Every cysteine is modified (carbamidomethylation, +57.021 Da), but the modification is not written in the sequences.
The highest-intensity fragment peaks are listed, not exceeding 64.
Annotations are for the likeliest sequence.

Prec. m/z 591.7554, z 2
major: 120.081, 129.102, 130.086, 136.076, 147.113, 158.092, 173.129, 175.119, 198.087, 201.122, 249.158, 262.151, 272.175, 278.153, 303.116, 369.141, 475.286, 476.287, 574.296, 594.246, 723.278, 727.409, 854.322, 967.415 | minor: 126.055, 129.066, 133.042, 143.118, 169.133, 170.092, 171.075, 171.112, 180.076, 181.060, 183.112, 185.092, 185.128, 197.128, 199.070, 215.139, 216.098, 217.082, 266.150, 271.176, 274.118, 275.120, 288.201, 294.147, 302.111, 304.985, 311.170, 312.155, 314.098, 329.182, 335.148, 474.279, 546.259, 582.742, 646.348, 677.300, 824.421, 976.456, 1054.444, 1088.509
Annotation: 175.119 = y1, 335.148 = y2, 594.246 = y4, 854.322 = y6, 967.415 = y7, 1054.444 = y8, 216.098 = b2, 329.182 = b3, 158.092 = y1-NH3, 198.087 = b2-H2O, 199.070 = b2-NH3, 311.170 = b3-H2O, 312.155 = b3-NH3, 582.742 = precursor-H2O 2+, 133.042 = Imm-C(cam)
Call: QSLMEMQCR
Chance of being right: 0.99
Modifications: only the fixed ones; Elemental formula: C45H79N15O16S3; Calculated monoisotopic mass: 1181.4991 Da; Mass error: -2.4 ppm; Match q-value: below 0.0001; Protein match: Optineurin (Optn, Q8K3K8); Neutral mass: 1181.496 Da; Residues whose order the peaks leave open: M4-E5, M6-Q7

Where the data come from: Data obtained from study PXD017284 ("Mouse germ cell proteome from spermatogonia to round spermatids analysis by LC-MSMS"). The specimen is from Mus musculus. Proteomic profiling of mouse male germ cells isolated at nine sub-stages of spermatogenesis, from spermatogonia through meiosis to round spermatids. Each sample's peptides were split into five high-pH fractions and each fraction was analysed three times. Experimental condition: material: male germ cells; time: round spermatids; fraction: fraction 1. Digestion enzyme: trypsin. How were the spectra acquired? On Q Exactive HF, using HCD.